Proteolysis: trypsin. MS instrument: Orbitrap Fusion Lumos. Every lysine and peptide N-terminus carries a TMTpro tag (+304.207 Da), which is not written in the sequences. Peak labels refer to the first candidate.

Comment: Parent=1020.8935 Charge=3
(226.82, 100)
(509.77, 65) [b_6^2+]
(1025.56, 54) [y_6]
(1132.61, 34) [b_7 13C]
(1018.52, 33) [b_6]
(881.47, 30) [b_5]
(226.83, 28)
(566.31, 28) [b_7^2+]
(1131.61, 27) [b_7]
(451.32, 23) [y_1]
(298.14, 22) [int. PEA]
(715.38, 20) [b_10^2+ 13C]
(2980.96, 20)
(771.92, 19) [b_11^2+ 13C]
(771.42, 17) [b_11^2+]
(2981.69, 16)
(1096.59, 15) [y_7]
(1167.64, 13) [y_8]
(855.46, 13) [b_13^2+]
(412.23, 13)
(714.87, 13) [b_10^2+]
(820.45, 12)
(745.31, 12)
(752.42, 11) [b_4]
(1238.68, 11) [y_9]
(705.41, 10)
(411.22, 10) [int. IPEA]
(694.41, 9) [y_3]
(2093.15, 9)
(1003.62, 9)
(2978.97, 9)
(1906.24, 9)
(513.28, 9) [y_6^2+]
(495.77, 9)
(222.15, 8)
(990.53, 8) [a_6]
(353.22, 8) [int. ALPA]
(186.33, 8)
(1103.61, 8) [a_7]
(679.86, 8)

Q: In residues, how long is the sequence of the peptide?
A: 23 residues long.

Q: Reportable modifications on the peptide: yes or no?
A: No, nothing to report.

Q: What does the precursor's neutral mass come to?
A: 3059.659 Da; that is (m/z − 1.00728) times 3.

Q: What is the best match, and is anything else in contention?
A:
* LNGYEHIPEALPALAAAPSFQDK, firm

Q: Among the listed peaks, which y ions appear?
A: y1, y3, y6, y7, y8 and y9.

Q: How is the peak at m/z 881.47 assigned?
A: m/z 881.47 = b_5; the first 5 residues (LNGYE), charge 1+.

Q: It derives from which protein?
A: Phenylalanine--tRNA ligase beta subunit (pheT, Q6MMJ1), residues 472 to 494.

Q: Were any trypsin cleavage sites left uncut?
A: No missed sites.